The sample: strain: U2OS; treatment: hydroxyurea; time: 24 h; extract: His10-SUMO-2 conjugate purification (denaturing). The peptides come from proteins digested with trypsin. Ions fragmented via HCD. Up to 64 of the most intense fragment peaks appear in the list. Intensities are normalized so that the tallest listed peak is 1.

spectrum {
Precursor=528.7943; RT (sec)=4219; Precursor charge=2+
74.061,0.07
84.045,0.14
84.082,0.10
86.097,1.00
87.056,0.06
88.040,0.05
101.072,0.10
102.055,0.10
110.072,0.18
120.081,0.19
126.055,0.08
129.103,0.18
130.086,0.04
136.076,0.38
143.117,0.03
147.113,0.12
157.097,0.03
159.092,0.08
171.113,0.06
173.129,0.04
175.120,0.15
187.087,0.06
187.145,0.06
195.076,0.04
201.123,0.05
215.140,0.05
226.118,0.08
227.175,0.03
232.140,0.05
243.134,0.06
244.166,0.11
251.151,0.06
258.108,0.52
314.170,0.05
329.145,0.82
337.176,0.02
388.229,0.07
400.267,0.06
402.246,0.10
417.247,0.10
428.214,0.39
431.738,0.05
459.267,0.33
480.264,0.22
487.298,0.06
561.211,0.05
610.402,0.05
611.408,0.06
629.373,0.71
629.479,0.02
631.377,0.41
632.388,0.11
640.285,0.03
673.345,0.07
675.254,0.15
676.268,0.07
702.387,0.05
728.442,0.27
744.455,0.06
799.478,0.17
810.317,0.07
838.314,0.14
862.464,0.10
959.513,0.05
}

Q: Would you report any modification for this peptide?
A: Yes. Modification(s): carbamylation on the N-terminus.

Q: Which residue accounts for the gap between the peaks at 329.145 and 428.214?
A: Here the gap is 99.069, a match for valine (V) with its residue mass of 99.068.

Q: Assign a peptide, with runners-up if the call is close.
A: [+43.0058]-DVAVVAGGLGR, high

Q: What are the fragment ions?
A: y1 = 175.120 | y2 = 232.140 | y4 = 402.246 | y5 = 459.267 | y7 = 629.373 | y8 = 728.442 | y9 = 799.478 | b2 = 258.108 | b3 = 329.145 | b4 = 428.214 | int. VA-28 = 143.117 | int. VA = 171.113 | L/I immonium = 86.097 | D immonium = 88.040

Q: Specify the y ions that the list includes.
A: y1, y2, y4, y5, y7, y8 and y9.

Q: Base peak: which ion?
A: m/z 86.097: L/I immonium, the immonium ion of leucine or isoleucine.

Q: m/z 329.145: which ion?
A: The peak at m/z 329.145 is the ion b3, which here means the first 3 residues (DVA), charge 1+.

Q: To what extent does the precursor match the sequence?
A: Taking 528.7935 as the calculated m/z, the error equals +1.6 ppm.